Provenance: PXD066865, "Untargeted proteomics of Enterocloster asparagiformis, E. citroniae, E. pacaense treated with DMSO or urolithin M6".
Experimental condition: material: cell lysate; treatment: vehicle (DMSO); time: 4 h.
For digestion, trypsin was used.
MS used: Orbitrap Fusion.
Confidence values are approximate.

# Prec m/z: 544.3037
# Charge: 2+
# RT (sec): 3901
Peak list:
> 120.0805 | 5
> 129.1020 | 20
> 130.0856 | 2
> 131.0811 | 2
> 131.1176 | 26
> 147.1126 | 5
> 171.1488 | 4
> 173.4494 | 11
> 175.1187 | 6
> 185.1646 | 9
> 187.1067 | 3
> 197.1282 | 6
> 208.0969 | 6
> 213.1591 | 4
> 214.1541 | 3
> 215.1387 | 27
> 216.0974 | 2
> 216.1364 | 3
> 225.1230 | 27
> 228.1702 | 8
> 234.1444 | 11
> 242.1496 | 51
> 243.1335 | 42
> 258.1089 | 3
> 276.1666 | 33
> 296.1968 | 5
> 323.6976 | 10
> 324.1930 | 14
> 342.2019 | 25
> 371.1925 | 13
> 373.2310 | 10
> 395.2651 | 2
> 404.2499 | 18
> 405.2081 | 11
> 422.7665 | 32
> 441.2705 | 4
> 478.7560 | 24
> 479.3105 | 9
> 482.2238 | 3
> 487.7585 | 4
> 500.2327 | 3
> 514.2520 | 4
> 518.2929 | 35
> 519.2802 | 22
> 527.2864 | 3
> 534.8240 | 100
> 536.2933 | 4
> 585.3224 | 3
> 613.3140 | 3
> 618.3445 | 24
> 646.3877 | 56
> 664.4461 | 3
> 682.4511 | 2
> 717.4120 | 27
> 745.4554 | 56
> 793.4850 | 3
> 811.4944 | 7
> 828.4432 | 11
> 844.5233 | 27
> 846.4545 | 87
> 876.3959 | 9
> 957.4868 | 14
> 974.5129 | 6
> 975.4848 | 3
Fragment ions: y(1) +K = 147.1126, y(2) +S = 234.1444, y(4) +GI = 404.2499, y(5) +D = 519.2802, y(6) +V = 618.3445, y(7) +V = 717.4120, y(8) +E = 846.4545, y(9) +Q = 974.5129, y(9)²⁺ = 487.7585, b(2) +LQ = 242.1496, b(3) +E = 371.1925, y(1)-H2O = 129.1020, y(1)-NH3 = 130.0856, y(2)-H2O = 216.1364, y(8)-H2O = 828.4432, y(9)-NH3 = 957.4868, y(9)-H2O²⁺ = 478.7560, b(2)-NH3 = 225.1230, a(2) = 214.1541
Peptide call: LQEVVDGISK (confidence 0.99)
PTMs: none
Chemical formula: C47H82N12O17
Calculated mass: 1086.5921 Da
Precursor error: +0.7 ppm
Backbone bonds with an ion: 8 of 9
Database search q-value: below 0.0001